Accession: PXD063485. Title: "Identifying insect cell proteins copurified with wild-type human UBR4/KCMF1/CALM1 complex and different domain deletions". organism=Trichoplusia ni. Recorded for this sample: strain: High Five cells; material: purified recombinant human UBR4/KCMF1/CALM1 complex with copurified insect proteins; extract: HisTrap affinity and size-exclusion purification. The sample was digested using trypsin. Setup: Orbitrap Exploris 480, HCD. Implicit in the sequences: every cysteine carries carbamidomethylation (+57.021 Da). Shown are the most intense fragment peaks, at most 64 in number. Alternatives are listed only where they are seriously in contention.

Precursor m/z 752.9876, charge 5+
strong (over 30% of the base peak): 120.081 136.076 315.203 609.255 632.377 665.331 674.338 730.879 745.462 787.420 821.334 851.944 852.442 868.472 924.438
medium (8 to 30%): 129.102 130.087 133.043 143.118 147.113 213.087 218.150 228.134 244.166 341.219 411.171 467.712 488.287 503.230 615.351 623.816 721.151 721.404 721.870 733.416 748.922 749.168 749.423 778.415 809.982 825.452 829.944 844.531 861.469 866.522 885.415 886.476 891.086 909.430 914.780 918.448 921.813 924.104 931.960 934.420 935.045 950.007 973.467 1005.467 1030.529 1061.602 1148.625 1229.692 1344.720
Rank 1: EAALHRDGPLGETLLECYSCGARNVFVLGFIPAK
Conf.: strong, 90%
PTMs: only the fixed ones
Chemical formula: C167H262N46O49S2
Mass error: +4.0 ppm
Matched intensity: 61%
Cleavages seen: 15 of 33
Species: Trichoplusia ni
Stretches of unproven order: E1-E12, S19-N24, G29-I31
Fragment annotation:
mz,ion
120.081,immonium F
129.102,y1-H2O
130.087,y1-NH3
133.043,immonium C(cam)
136.076,immonium Y
147.113,y1
218.150,y2
315.203,y3
615.351,y6-NH3
623.816,b12^2+
632.377,y6
665.331,b13-H2O^2+
674.338,b13^2+
721.870,b14-H2O^2+
730.879,b14^2+
745.462,y7
778.415,b15-H2O^2+
787.420,b15^2+
844.531,y8
851.944,b16^2+
852.442,b16^2+ isotope
868.472,y16^2+
891.086,b24^3+
924.104,b25^3+
924.438,b25^3+ isotope
931.960,b17^2+
950.007,y17^2+